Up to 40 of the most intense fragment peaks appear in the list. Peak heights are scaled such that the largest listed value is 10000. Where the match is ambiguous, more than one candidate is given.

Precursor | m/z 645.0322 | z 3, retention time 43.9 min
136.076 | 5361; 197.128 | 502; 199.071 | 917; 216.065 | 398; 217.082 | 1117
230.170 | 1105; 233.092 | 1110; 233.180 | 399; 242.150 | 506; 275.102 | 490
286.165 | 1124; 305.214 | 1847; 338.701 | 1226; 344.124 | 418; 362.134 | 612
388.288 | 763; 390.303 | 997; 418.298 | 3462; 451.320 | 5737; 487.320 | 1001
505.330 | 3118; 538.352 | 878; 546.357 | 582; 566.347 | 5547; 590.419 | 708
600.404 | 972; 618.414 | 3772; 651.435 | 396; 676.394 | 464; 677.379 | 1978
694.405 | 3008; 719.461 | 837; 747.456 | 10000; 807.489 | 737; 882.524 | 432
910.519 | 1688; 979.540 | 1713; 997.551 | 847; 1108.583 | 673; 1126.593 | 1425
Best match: [TMTpro]-ISLEYSELQDK[TMTpro]
ID confidence: 99%
Mods: a TMTpro tag on the N-terminus and a TMTpro tag on K11
Chemical formula: C74[13C]14H143N15[15N]4O28
Theoretical neutral mass: 1932.0701 Da
Share of listed intensity explained: 87%
Bonds covered: 10 of 10
Observed mass: 1932.075 Da
Assignments:
mz,ion
136.076,Imm-Y
199.071,internal SE-H2O
217.082,internal SE
242.150,internal LQ
305.214,whole tag
338.701,y3-H2O²⁺
390.303,a1
418.298,b1
451.320,y1
487.320,b2-H2O
505.330,b2
566.347,y2
590.419,a3
600.404,b3-H2O
618.414,b3
676.394,y3-H2O
677.379,y3-NH3
694.405,y3
719.461,a4
747.456,b4
807.489,y4
882.524,a5
910.519,b5
979.540,b6-H2O
997.551,b6
1108.583,b7-H2O
1126.593,b7

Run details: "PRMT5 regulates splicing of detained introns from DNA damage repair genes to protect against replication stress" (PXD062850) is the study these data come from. The sample under study is from Homo sapiens. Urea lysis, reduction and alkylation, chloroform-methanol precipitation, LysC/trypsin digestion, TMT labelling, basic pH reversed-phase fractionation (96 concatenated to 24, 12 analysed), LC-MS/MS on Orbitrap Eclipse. Recorded for this sample: material: Merkel cell carcinoma cells. The protein sample was treated with trypsin for digestion. Note that the data were acquired on Orbitrap Eclipse with HCD fragmentation.